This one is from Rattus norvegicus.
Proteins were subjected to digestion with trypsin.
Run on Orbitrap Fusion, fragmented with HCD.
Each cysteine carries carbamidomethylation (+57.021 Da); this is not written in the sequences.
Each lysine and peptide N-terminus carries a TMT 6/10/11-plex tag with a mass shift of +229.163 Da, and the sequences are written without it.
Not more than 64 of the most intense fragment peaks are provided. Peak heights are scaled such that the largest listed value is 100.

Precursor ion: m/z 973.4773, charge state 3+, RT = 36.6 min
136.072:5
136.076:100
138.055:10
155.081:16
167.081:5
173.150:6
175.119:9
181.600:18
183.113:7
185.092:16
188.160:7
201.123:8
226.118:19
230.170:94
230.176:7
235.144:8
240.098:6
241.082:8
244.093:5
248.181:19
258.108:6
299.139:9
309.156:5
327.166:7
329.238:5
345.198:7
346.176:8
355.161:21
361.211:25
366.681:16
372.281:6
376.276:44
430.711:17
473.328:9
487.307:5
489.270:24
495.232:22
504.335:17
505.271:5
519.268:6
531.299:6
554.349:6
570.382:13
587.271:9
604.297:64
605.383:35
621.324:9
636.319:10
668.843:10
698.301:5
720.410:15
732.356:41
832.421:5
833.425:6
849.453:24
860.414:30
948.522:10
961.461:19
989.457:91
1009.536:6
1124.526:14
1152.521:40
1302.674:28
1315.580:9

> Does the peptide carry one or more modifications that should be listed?
Negative.

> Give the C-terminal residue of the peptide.
Lysine, symbol K.

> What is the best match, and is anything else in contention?
MQDQQEYYVTTPGAEVEDTQK (near certain)

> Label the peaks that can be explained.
{"136.076": "imm Y", "155.081": "internal PG", "183.113": "internal VT-H2O", "201.123": "internal VT", "226.118": "internal PGA", "230.170": "tag ion", "240.098": "internal QE-H2O", "244.093": "internal QD", "258.108": "internal QE", "327.166": "internal TPGA", "355.161": "internal PGAE", "361.211": "b1", "376.276": "y1", "487.307": "y2-NH3", "489.270": "b2", "504.335": "y2", "587.271": "b3-NH3", "604.297": "b3", "605.383": "y3", "720.410": "y4", "732.356": "b4", "832.421": "y5-NH3", "849.453": "y5", "860.414": "b5", "948.522": "y6", "961.461": "a6", "989.457": "b6", "1124.526": "a7", "1152.521": "b7", "1302.674": "y10", "1315.580": "b8"}